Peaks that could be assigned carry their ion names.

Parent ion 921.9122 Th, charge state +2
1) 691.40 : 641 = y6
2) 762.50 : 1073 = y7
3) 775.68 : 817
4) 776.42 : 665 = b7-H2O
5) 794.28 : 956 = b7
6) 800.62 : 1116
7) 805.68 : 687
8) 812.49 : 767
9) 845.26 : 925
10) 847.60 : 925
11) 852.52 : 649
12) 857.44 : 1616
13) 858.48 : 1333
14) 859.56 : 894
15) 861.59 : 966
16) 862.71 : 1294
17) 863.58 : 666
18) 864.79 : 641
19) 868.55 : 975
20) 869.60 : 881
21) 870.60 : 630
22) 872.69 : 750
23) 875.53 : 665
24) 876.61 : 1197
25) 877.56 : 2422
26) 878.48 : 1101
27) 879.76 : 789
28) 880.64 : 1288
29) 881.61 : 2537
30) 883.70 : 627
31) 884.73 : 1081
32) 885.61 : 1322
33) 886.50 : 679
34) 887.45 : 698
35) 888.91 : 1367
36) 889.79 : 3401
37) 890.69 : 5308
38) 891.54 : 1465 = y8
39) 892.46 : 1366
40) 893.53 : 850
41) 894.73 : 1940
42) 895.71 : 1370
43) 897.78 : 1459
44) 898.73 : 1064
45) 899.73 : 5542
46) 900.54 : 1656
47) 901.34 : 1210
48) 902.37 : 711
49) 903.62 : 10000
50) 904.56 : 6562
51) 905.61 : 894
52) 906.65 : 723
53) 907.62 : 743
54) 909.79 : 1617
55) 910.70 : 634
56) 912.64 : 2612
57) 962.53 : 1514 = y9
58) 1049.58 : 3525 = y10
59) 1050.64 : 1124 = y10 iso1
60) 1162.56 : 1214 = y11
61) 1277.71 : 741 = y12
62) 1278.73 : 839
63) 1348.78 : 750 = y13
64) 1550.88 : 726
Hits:
1. YEN[Deamidated]SADLSAEANSITEK (fairly high, 95%)
Modifications: deamidation on N3 | Theoretical neutral mass: 1841.8167 Da | Mass error: -3.7 ppm | Share of listed intensity explained: 14% | Cleavages seen: 8 of 16 | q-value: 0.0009 | From protein: Cell wall binding protein cwp2 (cwp2, Q183M5) | Protein's organism: Clostridioides difficile | Measured neutral mass: 1841.810 Da

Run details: The sample comes from Clostridioides difficile 630. Experimental condition: strain: 630Δerm; material: cells; extract: cytosolic protein fraction; medium: brain heart infusion (BHI) complex medium; time: early stationary phase; internal standard: 15N-labelled cells grown on 15N-CDCM. Proteins were proteolysed with trypsin. Fragmentation by CID; spectra measured on LTQ Orbitrap Velos. Low-resolution MS/MS; allow 0.5 m/z on fragment masses.